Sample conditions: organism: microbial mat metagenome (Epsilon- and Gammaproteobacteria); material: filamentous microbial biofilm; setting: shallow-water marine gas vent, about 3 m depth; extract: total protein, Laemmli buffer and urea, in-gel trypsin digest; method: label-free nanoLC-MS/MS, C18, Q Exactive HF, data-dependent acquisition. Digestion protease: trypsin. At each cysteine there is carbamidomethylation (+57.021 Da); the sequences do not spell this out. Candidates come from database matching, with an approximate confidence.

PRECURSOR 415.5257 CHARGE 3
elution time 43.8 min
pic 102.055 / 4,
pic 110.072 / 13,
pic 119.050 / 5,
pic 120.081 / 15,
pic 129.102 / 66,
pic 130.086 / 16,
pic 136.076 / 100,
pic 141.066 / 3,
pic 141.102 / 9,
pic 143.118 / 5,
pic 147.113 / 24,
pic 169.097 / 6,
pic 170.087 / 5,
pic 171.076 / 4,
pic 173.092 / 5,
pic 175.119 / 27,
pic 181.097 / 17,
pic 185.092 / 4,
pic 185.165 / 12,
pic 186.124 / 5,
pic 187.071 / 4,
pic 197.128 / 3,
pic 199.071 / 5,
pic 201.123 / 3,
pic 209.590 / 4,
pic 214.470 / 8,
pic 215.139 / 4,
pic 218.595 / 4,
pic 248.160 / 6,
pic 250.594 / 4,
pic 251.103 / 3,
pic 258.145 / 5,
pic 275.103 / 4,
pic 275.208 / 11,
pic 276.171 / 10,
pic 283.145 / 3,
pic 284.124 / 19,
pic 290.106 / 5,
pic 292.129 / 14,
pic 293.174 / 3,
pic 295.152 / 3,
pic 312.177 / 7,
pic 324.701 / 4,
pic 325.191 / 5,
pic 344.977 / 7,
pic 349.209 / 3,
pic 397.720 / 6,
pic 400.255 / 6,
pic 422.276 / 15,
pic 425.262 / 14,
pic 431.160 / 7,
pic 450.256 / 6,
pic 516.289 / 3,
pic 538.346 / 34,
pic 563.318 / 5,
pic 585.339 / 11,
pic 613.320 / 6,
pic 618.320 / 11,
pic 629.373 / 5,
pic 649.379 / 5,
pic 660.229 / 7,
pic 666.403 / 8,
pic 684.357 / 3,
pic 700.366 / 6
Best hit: PADM(+15.99)NDYFKK, probability 99%
Molecular formula: C55H81N13O18S
Precursor error: +0.8 ppm
Intensity explained: 48%
Backbone bonds with an ion: 8 of 9
Order not shown by the fragments: P1-A2
Marked peaks:
pic 102.055 / 4 = unknown,
pic 110.072 / 13 = unknown,
pic 119.050 / 5 = unknown,
pic 120.081 / 15 = imm(F),
pic 129.102 / 66 = y1-H2O,
pic 130.086 / 16 = y1-NH3,
pic 136.076 / 100 = imm(Y),
pic 141.066 / 3 = unknown,
pic 141.102 / 9 = a2,
pic 143.118 / 5 = unknown,
pic 147.113 / 24 = y1,
pic 169.097 / 6 = b2,
pic 170.087 / 5 = unknown,
pic 171.076 / 4 = unknown,
pic 173.092 / 5 = unknown,
pic 175.119 / 27 = unknown,
pic 181.097 / 17 = unknown,
pic 185.092 / 4 = unknown,
pic 185.165 / 12 = unknown,
pic 186.124 / 5 = unknown,
pic 187.071 / 4 = unknown,
pic 197.128 / 3 = unknown,
pic 199.071 / 5 = unknown,
pic 201.123 / 3 = unknown,
pic 209.590 / 4 = unknown,
pic 214.470 / 8 = unknown,
pic 215.139 / 4 = unknown,
pic 218.595 / 4 = unknown,
pic 248.160 / 6 = unknown,
pic 250.594 / 4 = unknown,
pic 251.103 / 3 = unknown,
pic 258.145 / 5 = unknown,
pic 275.103 / 4 = unknown,
pic 275.208 / 11 = y2,
pic 276.171 / 10 = unknown,
pic 283.145 / 3 = unknown,
pic 284.124 / 19 = b3,
pic 290.106 / 5 = unknown,
pic 292.129 / 14 = unknown,
pic 293.174 / 3 = y4^2+,
pic 295.152 / 3 = unknown,
pic 312.177 / 7 = unknown,
pic 324.701 / 4 = unknown,
pic 325.191 / 5 = unknown,
pic 344.977 / 7 = unknown,
pic 349.209 / 3 = unknown,
pic 397.720 / 6 = unknown,
pic 400.255 / 6 = unknown,
pic 422.276 / 15 = y3,
pic 425.262 / 14 = unknown,
pic 431.160 / 7 = b4,
pic 450.256 / 6 = unknown,
pic 516.289 / 3 = unknown,
pic 538.346 / 34 = unknown,
pic 563.318 / 5 = unknown,
pic 585.339 / 11 = y4,
pic 613.320 / 6 = unknown,
pic 618.320 / 11 = unknown,
pic 629.373 / 5 = unknown,
pic 649.379 / 5 = unknown,
pic 660.229 / 7 = b6,
pic 666.403 / 8 = unknown,
pic 684.357 / 3 = unknown,
pic 700.366 / 6 = y5